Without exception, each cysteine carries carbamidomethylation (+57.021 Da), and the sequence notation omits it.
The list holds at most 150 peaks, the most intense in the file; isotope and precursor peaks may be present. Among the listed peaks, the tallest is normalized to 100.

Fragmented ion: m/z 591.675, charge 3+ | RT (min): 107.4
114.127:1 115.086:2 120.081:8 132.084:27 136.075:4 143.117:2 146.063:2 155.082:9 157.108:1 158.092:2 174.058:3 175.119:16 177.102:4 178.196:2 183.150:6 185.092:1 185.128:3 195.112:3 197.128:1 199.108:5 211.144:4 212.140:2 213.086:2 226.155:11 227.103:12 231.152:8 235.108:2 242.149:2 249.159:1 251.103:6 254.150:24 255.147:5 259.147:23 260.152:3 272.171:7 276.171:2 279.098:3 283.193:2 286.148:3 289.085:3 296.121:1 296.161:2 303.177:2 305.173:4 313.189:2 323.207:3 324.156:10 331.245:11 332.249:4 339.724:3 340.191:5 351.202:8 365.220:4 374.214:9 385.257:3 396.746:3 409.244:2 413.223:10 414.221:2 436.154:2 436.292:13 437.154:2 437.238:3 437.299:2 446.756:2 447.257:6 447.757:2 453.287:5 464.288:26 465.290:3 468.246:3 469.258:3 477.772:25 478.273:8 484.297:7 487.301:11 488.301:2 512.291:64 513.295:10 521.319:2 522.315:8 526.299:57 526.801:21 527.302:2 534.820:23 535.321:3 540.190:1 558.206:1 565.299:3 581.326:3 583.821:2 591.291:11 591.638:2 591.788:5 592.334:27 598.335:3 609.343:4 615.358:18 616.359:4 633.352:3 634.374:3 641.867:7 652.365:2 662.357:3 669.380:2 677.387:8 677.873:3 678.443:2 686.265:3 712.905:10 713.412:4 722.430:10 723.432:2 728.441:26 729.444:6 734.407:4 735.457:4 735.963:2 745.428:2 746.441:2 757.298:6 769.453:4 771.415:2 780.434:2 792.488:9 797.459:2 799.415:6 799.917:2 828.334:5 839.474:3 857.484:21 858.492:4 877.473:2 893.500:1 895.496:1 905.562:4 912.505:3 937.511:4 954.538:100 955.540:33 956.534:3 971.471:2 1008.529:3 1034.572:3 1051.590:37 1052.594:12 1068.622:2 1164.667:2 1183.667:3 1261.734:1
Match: (me2)-MVPGVPLPPEIQLAQR, probability 0.90
Modified residues: dimethylation on the N-terminus
Theoretical neutral mass: 1772.0019 Da
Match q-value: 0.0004
Organism: Mus musculus
Observed mass: 1772.003 Da
Stretches of unproven order: M1-V2, P3-G4
Annotated peaks:
  175.119 y1+
  303.177 y2+
  374.214 y3+
  487.301 y4+
  615.358 y5+
  728.441 y6+
  857.484 y7+
  954.538 y8+
  477.772 y8++
  1051.590 y9+
  526.299 y9++
  1164.667 y10+
  1261.734 y11+
  259.147 b2+
  413.223 b4+
  512.291 b5+
  609.343 b6+
  722.430 b7+
  157.108 y1-H2O+
  158.092 y1-NH3+
  286.148 y2-NH3+
  598.335 y5-NH3+
  839.474 y7-H2O+
  937.511 y8-NH3+
  469.258 y8-NH3++
  1034.572 y9-NH3+
  132.084 a1+
  231.152 a2+
  484.297 a5+
  155.082 int(PG)
  183.150 int(PL-CO)
  185.128 int(LA)
  195.112 int(PP)
  197.128 int(VP)
  199.108 int(PE-CO)
  211.144 int(PL)
  227.103 int(PE)
  242.149 int(IQ)
  254.150 int(VPG)
  313.189 int(QLA)
  324.156 int(PPE)
  351.202 int(PGVP)
  437.238 int(LPPE)
  464.288 int(PGVPL)
  468.246 int(PEIQ)
  565.299 int(PPEIQ)
  581.326 int(PEIQL)
  652.365 int(PEIQLA)
  260.152 b2+ isotope
  465.290 int(PGVPL) isotope
  478.273 y8++ isotope
  488.301 y4+ isotope
  513.295 b5+ isotope
  526.801 y9++ isotope
  527.302 y9++ 2nd isotope
  616.359 y5+ isotope
  723.432 b7+ isotope
  729.444 y6+ isotope
  858.492 y7+ isotope
  955.540 y8+ isotope
  1052.594 y9+ isotope

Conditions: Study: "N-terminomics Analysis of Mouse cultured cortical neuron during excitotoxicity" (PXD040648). Source organism: Mus musculus. The study asks which neuronal proteins are proteolytically processed during glutamate-induced excitotoxicity, using N-terminomics (TAILS) on cultured mouse cortical neurons. Untreated neurons and neurons treated with 100 µM glutamate, with or without 20 µM calpeptin, for 30 or 240 min were differentially dimethyl-labelled and combined 1:1, in three biological replicates. These runs appear to be fractions of a calpeptin plus glutamate, 240 min, replicate 3 mix. Sample conditions: strain: C57BL/6; material: primary cortical neurons (embryonic, 7 days in vitro); medium: neurobasal medium with B27; extract: N-terminal peptide enrichment (TAILS); fraction: fraction 2. Proteolysis was carried out with trypsin. Measured on LTQ Orbitrap (HCD).